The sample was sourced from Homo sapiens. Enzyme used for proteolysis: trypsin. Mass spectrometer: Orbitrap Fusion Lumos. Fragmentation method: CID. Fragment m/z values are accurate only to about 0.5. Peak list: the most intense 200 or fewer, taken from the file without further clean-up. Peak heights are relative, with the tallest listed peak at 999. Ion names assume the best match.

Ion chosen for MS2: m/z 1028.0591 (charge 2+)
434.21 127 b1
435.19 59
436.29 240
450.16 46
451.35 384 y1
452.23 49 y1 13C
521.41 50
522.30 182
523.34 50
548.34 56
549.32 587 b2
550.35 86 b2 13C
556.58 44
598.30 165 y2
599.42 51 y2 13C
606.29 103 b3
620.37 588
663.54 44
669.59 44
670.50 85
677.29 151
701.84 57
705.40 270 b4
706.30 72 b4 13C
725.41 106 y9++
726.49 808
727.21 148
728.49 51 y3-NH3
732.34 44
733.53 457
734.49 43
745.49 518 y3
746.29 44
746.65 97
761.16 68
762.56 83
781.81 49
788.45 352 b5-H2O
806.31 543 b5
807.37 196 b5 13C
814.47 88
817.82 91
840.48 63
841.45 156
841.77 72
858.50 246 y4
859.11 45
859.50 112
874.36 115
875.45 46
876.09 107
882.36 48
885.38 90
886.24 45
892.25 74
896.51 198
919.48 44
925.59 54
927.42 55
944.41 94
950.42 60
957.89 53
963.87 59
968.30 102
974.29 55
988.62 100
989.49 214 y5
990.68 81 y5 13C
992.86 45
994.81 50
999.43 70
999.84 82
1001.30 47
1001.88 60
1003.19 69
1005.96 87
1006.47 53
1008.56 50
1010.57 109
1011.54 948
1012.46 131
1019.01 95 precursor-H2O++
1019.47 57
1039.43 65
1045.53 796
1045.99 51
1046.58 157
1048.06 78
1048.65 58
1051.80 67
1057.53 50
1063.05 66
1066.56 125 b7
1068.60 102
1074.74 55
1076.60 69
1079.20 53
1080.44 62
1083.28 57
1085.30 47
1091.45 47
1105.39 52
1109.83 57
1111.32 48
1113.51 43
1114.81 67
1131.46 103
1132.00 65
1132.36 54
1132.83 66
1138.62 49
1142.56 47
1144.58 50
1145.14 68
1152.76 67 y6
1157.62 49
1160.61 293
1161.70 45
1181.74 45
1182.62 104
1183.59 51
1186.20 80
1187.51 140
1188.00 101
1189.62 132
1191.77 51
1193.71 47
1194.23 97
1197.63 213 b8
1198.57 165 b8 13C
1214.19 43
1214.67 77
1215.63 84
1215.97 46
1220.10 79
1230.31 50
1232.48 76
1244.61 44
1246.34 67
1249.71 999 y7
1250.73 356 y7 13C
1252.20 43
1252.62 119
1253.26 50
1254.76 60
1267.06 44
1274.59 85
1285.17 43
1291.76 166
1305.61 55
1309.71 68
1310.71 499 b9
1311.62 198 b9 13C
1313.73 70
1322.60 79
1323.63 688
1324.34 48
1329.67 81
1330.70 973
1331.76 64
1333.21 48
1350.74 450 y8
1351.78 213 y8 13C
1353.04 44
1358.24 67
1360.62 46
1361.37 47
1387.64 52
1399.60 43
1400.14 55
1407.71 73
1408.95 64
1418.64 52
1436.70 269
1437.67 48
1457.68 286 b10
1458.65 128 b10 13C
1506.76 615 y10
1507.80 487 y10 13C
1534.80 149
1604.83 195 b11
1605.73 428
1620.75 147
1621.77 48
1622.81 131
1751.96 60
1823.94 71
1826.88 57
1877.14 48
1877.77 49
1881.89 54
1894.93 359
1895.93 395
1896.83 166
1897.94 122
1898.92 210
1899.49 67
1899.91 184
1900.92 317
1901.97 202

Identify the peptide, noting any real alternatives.
  (+304.21)-EDGVTPYMIFFK(+304.21), near certain

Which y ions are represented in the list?
y1, y2, y3, y4, y5, y6, y7, y8, y9 and y10.

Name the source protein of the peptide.
Translationally-controlled tumor protein (TPT1, P13693), residues 153 to 164.

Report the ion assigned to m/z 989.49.
Ion: y5. m/z: 989.49. Corresponds to the last 5 residues (MIFFK), charge 1+.

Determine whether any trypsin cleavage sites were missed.
No missed cleavages.